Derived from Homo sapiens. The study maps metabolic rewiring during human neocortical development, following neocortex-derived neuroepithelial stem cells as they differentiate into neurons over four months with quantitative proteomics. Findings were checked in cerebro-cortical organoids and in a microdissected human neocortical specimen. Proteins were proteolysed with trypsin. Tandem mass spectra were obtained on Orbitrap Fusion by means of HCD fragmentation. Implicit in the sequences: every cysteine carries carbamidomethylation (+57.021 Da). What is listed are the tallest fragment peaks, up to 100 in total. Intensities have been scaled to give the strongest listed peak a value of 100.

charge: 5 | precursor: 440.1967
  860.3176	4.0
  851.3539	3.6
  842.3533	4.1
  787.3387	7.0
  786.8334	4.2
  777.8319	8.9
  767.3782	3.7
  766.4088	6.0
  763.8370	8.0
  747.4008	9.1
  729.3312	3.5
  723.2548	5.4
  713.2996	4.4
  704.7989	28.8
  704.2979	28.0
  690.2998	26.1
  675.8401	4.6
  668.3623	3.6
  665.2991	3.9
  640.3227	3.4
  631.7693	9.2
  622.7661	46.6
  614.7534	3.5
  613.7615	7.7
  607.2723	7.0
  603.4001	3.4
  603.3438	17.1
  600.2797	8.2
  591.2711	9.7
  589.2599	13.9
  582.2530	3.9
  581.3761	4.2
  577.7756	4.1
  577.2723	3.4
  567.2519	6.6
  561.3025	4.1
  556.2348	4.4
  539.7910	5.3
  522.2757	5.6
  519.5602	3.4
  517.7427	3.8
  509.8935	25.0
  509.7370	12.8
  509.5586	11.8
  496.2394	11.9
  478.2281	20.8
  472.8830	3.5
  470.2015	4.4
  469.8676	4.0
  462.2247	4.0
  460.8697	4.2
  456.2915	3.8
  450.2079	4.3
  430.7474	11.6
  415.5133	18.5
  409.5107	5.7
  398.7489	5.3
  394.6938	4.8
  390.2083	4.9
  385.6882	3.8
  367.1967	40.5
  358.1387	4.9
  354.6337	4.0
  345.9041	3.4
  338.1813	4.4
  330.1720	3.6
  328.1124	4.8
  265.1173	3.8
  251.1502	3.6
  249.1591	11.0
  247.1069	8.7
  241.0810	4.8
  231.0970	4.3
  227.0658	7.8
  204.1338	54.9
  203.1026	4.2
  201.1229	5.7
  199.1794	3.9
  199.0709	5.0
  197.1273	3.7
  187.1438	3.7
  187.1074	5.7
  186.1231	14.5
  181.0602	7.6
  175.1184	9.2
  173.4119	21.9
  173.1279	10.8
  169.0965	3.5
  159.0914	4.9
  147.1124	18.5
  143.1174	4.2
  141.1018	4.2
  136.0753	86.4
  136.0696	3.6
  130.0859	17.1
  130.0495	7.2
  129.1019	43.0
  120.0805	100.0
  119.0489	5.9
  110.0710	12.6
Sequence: EDTEEHHLRDYFEEYGK (fairly high)
Modified residues: none
Elemental formula: C96H133N25O35
Precursor error: +3.4 ppm
Explained intensity: 57%
Bonds covered: 7 of 16
Protein match: Heterogeneous nuclear ribonucleoproteins A2/B1 (HNRNPA2B1, P22626)
Location: 121-137
Stretches of unproven order: E1-D10
Peak assignments: 147.1124 y1 | 204.1338 y2 | 367.1967 y3 | 496.2394 y4 | 631.7693 b10 2+ | 713.2996 b11 2+ | 786.8334 b12 2+ | 851.3539 b13 2+ | 129.1019 y1-H2O | 130.0859 y1-NH3 | 186.1231 y2-H2O | 187.1074 y2-NH3 | 478.2281 y4-H2O | 607.2723 y5-H2O | 227.0658 b2-H2O | 328.1124 b3-H2O | 723.2548 b6-H2O | 860.3176 b7-H2O | 622.7661 b10-H2O 2+ | 704.2979 b11-H2O 2+ | 704.7989 b11-NH3 2+ | 777.8319 b12-H2O 2+ | 842.3533 b13-H2O 2+ | 203.1026 int(TE-CO) | 231.0970 int(TE) | 251.1502 int(HL) | 522.2757 int(HLRD) | 110.0710 immonium H | 120.0805 immonium F | 136.0753 immonium Y | 787.3387 b12 2+ iso1